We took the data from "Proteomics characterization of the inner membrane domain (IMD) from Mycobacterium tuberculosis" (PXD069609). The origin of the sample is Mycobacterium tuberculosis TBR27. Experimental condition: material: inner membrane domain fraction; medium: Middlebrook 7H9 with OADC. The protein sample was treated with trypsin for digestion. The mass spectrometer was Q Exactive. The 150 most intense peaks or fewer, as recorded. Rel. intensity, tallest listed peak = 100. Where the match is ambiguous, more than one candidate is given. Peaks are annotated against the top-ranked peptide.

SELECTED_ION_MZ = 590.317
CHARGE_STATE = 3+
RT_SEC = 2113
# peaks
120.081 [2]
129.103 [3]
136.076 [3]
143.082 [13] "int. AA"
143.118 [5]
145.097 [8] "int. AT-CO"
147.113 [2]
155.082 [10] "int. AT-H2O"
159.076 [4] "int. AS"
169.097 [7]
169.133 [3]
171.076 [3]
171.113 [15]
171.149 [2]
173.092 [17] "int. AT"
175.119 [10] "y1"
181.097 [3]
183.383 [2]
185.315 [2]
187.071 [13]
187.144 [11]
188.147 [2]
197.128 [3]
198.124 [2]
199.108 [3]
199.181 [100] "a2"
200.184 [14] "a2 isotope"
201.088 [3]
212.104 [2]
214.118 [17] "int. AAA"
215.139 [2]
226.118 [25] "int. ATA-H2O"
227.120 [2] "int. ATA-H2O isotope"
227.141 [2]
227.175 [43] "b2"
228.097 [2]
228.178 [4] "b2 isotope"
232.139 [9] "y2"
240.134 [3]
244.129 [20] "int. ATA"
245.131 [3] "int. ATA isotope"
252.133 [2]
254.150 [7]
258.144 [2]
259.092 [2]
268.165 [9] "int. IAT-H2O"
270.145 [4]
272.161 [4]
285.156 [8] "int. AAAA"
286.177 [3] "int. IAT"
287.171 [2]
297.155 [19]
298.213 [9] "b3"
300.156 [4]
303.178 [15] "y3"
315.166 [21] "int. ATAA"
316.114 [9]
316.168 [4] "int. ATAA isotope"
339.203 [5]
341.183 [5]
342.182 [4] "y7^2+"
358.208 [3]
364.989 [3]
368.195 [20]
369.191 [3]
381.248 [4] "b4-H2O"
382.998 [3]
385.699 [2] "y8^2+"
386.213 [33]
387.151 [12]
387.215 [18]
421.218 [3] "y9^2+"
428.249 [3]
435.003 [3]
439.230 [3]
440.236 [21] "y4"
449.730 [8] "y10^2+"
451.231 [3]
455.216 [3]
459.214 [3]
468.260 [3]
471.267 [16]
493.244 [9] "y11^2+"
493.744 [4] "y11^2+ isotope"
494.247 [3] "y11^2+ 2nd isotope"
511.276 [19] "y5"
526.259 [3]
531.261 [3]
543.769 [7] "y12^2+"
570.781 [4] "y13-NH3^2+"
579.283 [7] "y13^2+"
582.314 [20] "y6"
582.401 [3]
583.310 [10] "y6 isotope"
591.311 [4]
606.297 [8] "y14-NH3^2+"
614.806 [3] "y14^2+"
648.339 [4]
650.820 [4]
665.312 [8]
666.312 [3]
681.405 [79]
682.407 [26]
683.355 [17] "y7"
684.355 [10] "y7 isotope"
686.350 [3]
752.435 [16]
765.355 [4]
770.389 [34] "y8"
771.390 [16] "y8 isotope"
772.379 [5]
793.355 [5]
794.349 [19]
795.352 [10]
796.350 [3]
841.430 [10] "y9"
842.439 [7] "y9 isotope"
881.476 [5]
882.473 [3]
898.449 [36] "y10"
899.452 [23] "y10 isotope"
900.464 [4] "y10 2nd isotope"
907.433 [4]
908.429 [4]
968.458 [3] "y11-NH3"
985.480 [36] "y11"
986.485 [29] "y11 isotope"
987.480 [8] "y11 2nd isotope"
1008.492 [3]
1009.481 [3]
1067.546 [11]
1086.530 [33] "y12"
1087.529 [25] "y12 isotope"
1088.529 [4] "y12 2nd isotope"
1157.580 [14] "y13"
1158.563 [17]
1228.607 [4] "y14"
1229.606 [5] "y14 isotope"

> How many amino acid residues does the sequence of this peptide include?
Residues: 20.

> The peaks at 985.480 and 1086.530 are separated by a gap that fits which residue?
The gap is 101.050, which matches threonine (T), residue mass 101.048.

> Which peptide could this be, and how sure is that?
* LIATAAAATSGASTAAHAGR | 99%
Another precursor seems to contribute: IGEEAPLPAGAR [z=2] - 171.11 b2, 300.16 b3, 471.27 y5, 681.41 y7, 752.44 y8, 881.48 y9, 1067.55 y11